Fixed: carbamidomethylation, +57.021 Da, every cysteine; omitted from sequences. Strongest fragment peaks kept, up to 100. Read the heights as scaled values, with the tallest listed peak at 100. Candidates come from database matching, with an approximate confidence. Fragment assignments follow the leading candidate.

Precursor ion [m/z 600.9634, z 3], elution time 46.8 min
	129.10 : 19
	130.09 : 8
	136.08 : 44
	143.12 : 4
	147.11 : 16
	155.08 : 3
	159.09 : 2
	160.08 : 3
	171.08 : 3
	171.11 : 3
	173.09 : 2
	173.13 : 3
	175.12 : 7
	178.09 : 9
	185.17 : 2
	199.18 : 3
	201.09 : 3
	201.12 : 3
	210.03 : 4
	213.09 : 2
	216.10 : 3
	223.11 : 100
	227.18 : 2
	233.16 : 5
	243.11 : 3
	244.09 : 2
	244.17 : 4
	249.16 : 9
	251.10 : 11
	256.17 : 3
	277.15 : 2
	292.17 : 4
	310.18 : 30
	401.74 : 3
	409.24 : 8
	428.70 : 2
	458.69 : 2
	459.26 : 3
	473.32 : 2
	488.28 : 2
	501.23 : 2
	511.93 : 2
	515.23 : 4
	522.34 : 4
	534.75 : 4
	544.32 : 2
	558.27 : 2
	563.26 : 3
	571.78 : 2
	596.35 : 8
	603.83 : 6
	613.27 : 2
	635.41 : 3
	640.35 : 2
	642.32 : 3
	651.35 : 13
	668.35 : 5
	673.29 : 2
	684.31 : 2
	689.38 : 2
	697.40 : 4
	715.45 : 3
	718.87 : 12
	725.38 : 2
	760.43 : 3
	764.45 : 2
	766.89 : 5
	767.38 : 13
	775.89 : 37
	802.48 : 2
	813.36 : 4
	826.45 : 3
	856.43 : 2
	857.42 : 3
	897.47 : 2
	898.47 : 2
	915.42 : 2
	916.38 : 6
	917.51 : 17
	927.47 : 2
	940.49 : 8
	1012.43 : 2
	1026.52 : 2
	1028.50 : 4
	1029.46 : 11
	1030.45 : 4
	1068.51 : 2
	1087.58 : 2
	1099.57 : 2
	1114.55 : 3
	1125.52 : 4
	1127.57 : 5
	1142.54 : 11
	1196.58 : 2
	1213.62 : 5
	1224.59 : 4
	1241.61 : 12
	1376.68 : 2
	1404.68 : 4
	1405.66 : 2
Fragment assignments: 129.10 y1-H2O; 130.09 y1-NH3; 136.08 imm. Y; 147.11 y1; 199.18 int. LL-CO; 216.10 int. NT; 223.11 a2; 227.18 int. LL; 244.09 int. NE; 251.10 b2; 292.17 y2-H2O; 310.18 y2; 409.24 y3; 603.83 y10++; 635.41 y5; 668.35 y11++; 718.87 y12++; 766.89 y13-H2O++; 767.38 y13-NH3++; 775.89 y13++; 857.42 y14++
What it could be:
#1 SYNTQ(deam)GRDNELLVYK: 90%
#2 SYNTQGRDN(deam)ELLVYK: 5%
Elemental formula: C78H121N21O28 | Precursor mass error: -0.3 ppm | Bonds covered: 9 of 14 | Protein's organism: Homo sapiens | Stretches of unproven order: G6-E10

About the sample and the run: Source organism: Homo sapiens. Recorded for this sample: material: lung tissue; clinical group: lung adenocarcinoma tumor; method: nanoLC-MS/MS, Q Exactive Plus, data-dependent, label-free. Precursors were fragmented using HCD.